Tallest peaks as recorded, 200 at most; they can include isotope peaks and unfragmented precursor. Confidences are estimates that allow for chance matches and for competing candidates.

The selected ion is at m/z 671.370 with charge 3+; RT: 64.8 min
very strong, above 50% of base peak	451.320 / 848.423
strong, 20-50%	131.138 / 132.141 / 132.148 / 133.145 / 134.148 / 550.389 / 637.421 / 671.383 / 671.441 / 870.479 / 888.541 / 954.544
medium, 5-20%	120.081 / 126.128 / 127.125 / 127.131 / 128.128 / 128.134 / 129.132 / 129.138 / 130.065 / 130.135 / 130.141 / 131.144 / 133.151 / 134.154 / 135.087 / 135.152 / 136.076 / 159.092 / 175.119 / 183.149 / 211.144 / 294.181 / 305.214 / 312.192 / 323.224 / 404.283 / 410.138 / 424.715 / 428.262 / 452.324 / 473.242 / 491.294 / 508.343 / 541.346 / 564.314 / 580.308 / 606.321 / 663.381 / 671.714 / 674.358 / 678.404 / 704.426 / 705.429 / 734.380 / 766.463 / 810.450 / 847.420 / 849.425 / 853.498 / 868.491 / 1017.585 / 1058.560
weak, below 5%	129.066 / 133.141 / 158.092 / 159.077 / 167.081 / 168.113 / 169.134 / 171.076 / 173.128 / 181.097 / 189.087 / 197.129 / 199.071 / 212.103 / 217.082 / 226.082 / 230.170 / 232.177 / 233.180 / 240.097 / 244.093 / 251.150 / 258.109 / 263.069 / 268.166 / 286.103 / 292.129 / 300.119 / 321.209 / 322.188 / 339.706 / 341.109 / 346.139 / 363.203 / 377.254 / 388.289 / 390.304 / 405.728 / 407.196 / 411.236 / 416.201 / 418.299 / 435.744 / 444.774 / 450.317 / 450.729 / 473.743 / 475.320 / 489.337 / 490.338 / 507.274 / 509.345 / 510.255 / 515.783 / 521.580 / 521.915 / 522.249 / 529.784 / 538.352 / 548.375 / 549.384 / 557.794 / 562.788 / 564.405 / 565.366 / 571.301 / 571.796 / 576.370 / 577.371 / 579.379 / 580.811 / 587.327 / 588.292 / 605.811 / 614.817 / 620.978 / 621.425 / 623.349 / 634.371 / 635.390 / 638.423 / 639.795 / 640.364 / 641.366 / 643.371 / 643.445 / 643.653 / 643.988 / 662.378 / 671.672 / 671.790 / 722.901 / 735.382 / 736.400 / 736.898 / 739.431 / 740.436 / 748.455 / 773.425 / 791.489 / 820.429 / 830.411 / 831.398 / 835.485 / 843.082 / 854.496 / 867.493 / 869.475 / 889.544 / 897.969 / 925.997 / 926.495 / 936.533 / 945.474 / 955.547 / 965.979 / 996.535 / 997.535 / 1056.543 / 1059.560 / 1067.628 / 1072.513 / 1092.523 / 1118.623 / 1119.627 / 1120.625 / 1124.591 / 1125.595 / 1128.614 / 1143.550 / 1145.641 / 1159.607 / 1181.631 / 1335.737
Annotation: 848.42 -> b(4), 451.32 -> y(1), 637.42 -> y(3), 133.15 -> reporter ion, 132.14 -> reporter ion, 132.15 -> reporter ion, 131.14 -> reporter ion, 134.15 -> reporter ion, 954.54 -> y(6), 550.39 -> y(2), 134.15 -> reporter ion, 130.14 -> reporter ion, 128.13 -> reporter ion, 135.15 -> reporter ion, 131.14 -> reporter ion, 128.13 -> reporter ion, 734.38 -> b(3), 129.13 -> reporter ion, 853.50 -> y(5), 127.13 -> reporter ion, 130.14 -> reporter ion, 849.43 -> b(4) iso1, 133.15 -> reporter ion, 129.14 -> reporter ion, 127.13 -> reporter ion, 1058.56 -> b(6), 183.15 -> int PL-CO, 606.32 -> b(2), 159.09 -> immonium W, 126.13 -> reporter ion, 766.46 -> y(4), 305.21 -> intact tag, 312.19 -> int PLT, 491.29 -> b(1), 294.18 -> int PLT-H2O, 452.32 -> y(1) iso1, 211.14 -> int PL, 748.46 -> y(4)-H2O, 820.43 -> a(4), 199.07 -> int SE-H2O, 1159.61 -> b(7), 638.42 -> y(3) iso1, 189.09 -> int TS, 171.08 -> int TS-H2O, 955.55 -> y(6) iso1, 835.49 -> y(5)-H2O, 936.53 -> y(6)-H2O, 831.40 -> b(4)-NH3, 217.08 -> int SE, 244.09 -> int DQ, 735.38 -> b(3) iso1, 1059.56 -> b(6) iso1, 212.10 -> int NP, 854.50 -> y(5) iso1, 830.41 -> b(4)-H2O, 945.47 -> b(5), 133.14 -> reporter ion, 1067.63 -> y(7)
Ranking:
1) (tmtpro)-WDQNPLTSESVK(tmtpro) - confident, 99%
Mods: a TMTpro tag on the N-terminus and a TMTpro tag on K12
Formula: C77[13C]14H144N18[15N]4O28
Calculated monoisotopic mass: 2011.0872 Da
Explained intensity: 56%
Taxon: Mus musculus
Measured neutral mass: 2011.088 Da
Residues the ladder does not order: none

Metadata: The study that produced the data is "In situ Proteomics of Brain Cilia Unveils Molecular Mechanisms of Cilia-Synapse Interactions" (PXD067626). The biological material was derived from Mus musculus. The sample: extract: streptavidin-enriched biotinylated proteins; fraction: fraction 7. Proteins were subjected to digestion with trypsin. Fragmented by HCD.